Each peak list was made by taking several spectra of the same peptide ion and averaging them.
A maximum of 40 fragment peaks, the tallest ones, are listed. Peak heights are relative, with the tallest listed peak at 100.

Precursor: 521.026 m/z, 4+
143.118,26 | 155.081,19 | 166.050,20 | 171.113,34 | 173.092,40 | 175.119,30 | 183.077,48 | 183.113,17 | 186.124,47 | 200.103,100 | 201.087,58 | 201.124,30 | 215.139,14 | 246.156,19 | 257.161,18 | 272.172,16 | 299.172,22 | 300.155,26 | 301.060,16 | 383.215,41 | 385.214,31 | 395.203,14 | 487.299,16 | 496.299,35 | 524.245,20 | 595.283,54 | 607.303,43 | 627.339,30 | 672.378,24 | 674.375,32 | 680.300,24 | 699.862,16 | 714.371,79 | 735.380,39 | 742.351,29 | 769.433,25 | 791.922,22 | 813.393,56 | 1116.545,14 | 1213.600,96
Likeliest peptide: AQVAQ[Deamidated]IAGKPSSEVSMIHAR (80%); or AQ[Deamidated]VAQIAGKPSSEVSMIHAR (20%)
Protein: Osmotically-inducible putative lipoprotein OsmE (osmE, P0ADB1)
Peak labels for the first candidate: 143.118 (VA-28 internal) | 171.113 (VA internal) | 173.092 (AQ[Deamidated]-28 internal) | 175.119 (y1) | 183.077 (b2-17) | 186.124 (GK internal) | 200.103 (b2) | 201.087 (AQ[Deamidated] internal) | 246.156 (y2) | 257.161 (AGK internal) | 299.172 (b3) | 300.155 (VAQ[Deamidated] internal) | 383.215 (y3) | 385.214 (AQ[Deamidated]IA internal) | 496.299 (y4) | 607.303 (y11^2) | 627.339 (y5) | 699.862 (y13^2) | 714.371 (y6) | 735.380 (y14^2) | 791.922 (y15^2) | 1116.545 (y10) | 1213.600 (y11)

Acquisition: Taxonomy: Escherichia coli. For these spectra the fragmentation method was HCD.